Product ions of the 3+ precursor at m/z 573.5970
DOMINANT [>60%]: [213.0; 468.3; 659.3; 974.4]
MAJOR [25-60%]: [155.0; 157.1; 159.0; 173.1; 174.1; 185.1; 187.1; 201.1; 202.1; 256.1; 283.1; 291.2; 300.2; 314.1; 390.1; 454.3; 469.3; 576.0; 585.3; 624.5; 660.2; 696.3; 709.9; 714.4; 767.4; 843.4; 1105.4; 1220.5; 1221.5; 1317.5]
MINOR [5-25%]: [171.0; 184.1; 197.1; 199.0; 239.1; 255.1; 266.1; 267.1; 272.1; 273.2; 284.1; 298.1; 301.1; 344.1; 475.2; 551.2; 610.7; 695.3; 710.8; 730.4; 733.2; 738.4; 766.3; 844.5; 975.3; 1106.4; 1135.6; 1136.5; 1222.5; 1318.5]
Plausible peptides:
  NSVTPDMMEEMYK[Label:13C(6)15N(2)]K[Label:13C(6)15N(2)] (0.99)
Modifications: a heavy SILAC label on K13 and a heavy SILAC label on K14
Chemical formula: C59[13C]12H115N13[15N]4O25S3
Theoretical neutral mass: 1717.7696 Da
Bonds covered: 12 of 13
From protein: Large ribosomal subunit protein uL18 (RPL5, P46777)
Residues: 229-242
Observed mass: 1717.769 Da
Assigned peaks: 155.0 -> y(1) | 174.1 -> a(2) | 184.1 -> b(2)-H2O | 202.1 -> b(2) | 283.1 -> b(3)-H2O | 291.2 -> y(2) | 454.3 -> y(3) | 585.3 -> y(4) | 610.7 -> y(9)²⁺ | 659.3 -> y(10)²⁺ | 696.3 -> y(5)-H2O | 709.9 -> y(11)²⁺ | 714.4 -> y(5) | 843.4 -> y(6) | 844.5 -> y(6) 13C | 974.4 -> y(7) | 975.3 -> y(7) 13C | 1105.4 -> y(8) | 1106.4 -> y(8) 13C | 1220.5 -> y(9) | 1221.5 -> y(9) 13C | 1317.5 -> y(10) | 1318.5 -> y(10) 13C

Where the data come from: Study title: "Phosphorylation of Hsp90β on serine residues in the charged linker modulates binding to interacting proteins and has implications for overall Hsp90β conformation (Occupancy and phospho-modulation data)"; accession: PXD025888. The sample derives from Homo sapiens. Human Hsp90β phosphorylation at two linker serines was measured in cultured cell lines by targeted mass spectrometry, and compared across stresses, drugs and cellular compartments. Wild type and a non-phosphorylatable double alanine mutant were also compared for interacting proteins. Tandem mass spectra were obtained on Orbitrap Fusion. Low-resolution MS/MS; allow 0.5 m/z on fragment masses.